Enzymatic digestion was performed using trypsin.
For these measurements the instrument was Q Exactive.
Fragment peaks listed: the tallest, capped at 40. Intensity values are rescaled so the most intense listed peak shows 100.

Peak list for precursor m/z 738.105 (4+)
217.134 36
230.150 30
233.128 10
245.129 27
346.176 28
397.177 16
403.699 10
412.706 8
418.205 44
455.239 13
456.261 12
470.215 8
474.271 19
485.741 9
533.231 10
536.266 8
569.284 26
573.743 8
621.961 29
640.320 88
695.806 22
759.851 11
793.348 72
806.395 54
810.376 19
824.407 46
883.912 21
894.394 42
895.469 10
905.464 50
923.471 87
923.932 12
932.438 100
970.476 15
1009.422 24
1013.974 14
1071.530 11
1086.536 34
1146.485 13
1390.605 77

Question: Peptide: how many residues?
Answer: Its length is 25 residues.

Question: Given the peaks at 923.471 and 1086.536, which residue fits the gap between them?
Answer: Subtraction gives 163.065, which matches the residue mass of tyrosine (Y) (163.063).

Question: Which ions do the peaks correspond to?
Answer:
418.205 y3
533.231 y4
793.348 y6
397.177 y6++
894.394 y7
1009.422 y8
1146.485 y9
573.743 y9++
1390.605 y11
695.806 y11++
759.851 y12++
810.376 y13++
883.912 y14++
932.438 y15++
621.961 y15+++
1013.974 y16++
455.239 b4
569.284 b5
640.320 b6
824.407 b8
412.706 b8++
923.471 b9
1086.536 b10
806.395 b21+++
923.932 y15-NH3++
403.699 b8-H2O++
905.464 b9-H2O
217.134 int PF-CO
230.150 int TK
245.129 int PF
346.176 int PFT
470.215 int FHNA
474.271 int PFTK

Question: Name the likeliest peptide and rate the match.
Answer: AVFHNAPSVYPFTKPFHDTPYDQDR [99%]

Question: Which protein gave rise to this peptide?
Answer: Uncharacterized protein (LtaPh_3637500, A0A640KV49, Leishmania tarentolae), residues 10 to 34.

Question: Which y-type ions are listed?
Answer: y3, y4, y6, y7, y8, y9, y11, y12, y13, y14, y15 and y16.